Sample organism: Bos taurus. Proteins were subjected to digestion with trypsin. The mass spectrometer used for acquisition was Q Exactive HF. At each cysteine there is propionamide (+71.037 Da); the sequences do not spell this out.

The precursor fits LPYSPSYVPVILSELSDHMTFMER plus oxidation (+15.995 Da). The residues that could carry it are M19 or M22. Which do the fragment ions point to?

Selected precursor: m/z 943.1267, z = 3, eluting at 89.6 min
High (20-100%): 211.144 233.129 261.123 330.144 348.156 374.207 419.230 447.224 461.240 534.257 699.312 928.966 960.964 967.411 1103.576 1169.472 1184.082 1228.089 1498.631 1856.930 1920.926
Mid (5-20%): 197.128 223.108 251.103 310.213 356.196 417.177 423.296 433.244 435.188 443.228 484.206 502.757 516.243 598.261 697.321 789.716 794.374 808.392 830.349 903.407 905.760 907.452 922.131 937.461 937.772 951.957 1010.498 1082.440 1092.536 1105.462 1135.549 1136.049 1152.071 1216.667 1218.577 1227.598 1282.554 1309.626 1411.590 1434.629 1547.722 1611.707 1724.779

Looking at y4 at 598.261 and y5 at 699.312, the match is with M22, not with M19. The peptide is LPYSPSYVPVILSELSDHMTFM[Oxidation]ER, with the modification on M22.

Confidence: 0.98
Identified fragments: 197.13 internal VP, 211.14 b2, 223.11 internal YS-CO, 233.13 internal PY-CO, 251.10 internal YS, 261.12 internal PY, 310.21 internal PVI, 330.14 internal PYS-H2O, 348.16 internal PYS, 356.20 b3-H2O, 374.21 b3, 423.30 internal PVIL, 433.24 a4, 435.19 internal YSPS, 443.23 b4-H2O, 447.22 internal PSYV, 461.24 b4, 484.21 y7(2+), 598.26 y4, 699.31 y5, 808.39 b7, 830.35 y6, 907.45 b8, 928.97 y16-CH4SO(2+), 937.46 precursor-NH3(3+), 951.96 y16-H2O(2+), 960.96 y16(2+), 967.41 y7, 1010.50 y17(2+), 1082.44 y8, 1103.58 b10, 1135.55 y19(2+), 1136.05 y19(2+) iso1, 1152.07 y20-CH4SO(2+), 1169.47 y9, 1184.08 y20(2+), 1216.67 b11, 1218.58 y21-H2O(2+), 1227.60 y21(2+), 1282.55 y10, 1411.59 y11, 1434.63 y12-CH4SO, 1498.63 y12, 1547.72 y13-CH4SO, 1611.71 y13, 1724.78 y14, 1856.93 y16-CH4SO, 1920.93 y16